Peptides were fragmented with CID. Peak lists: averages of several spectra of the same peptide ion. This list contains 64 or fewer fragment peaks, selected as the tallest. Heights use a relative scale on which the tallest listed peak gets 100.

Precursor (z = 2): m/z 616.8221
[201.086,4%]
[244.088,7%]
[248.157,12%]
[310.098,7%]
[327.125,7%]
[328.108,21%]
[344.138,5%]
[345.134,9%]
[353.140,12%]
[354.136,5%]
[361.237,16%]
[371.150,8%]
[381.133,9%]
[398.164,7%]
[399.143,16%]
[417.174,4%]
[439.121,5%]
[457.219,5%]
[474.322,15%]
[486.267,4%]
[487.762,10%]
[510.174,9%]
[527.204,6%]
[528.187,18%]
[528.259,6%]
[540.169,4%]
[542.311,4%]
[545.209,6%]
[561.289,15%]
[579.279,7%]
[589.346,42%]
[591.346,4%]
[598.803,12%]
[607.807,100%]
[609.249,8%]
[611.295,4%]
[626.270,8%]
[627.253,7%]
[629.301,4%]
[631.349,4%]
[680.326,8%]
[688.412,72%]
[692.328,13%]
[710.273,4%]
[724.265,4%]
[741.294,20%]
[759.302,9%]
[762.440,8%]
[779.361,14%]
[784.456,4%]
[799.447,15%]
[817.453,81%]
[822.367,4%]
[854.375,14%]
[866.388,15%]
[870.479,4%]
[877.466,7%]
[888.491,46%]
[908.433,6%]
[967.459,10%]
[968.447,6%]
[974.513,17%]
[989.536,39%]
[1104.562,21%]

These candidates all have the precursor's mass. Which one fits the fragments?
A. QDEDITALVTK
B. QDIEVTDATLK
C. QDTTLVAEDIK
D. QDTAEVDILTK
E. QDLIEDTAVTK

D

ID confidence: 99%
Marked peaks:
y2: 248.16
y3: 361.24
y4: 474.32
y5: 589.35
y6: 688.41
y7: 817.45
y8: 888.49
y9: 989.54
y10: 1104.56
b2: 244.09
b3: 345.13
b5: 545.21
b7: 759.30
y7-H2O: 799.45
y8-H2O: 870.48
y9-H2O 2+: 486.27
b3-H2O: 327.13
b3-NH3: 328.11
b4-H2O: 398.16
b4-NH3: 399.14
b5-H2O: 527.20
b5-NH3: 528.19
b6-H2O: 626.27
b6-NH3: 627.25
b7-H2O: 741.29
b8-H2O: 854.38
b9-H2O: 967.46
b9-NH3: 968.45
precursor-H2O 2+: 607.81
AE internal: 201.09
EVD internal: 344.14
EVDI internal: 457.22